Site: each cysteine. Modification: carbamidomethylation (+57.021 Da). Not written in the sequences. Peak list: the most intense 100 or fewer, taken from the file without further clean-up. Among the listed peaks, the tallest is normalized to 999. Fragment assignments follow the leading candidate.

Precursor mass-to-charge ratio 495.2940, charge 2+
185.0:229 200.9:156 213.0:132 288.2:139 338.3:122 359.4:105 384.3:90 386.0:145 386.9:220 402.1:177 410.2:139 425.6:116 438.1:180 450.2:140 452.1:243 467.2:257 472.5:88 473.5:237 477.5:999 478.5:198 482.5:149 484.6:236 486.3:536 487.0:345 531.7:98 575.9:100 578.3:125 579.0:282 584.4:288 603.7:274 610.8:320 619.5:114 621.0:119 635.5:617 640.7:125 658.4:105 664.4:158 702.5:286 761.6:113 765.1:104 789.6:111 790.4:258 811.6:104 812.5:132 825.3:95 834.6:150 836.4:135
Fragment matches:
359.4,y3 +AIR
789.6,y7
288.2,y2 or b3
702.5,y6 or b7
486.3,parent-H2O^2+
Best hit: VTSVLMAIR - 95%
PTMs: none; Calculated mass: 988.5739 Da; Precursor error: -0.5 ppm; Matched intensity: 12%; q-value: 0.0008

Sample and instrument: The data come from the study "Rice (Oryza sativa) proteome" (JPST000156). The sample was taken from Oryza sativa. Conditions of this sample: material: undifferentiated cultured cells; extract: tryptic digest. Cleaved with trypsin. Which instrument? LTQ Orbitrap. Fragment m/z values are accurate only to about 0.5.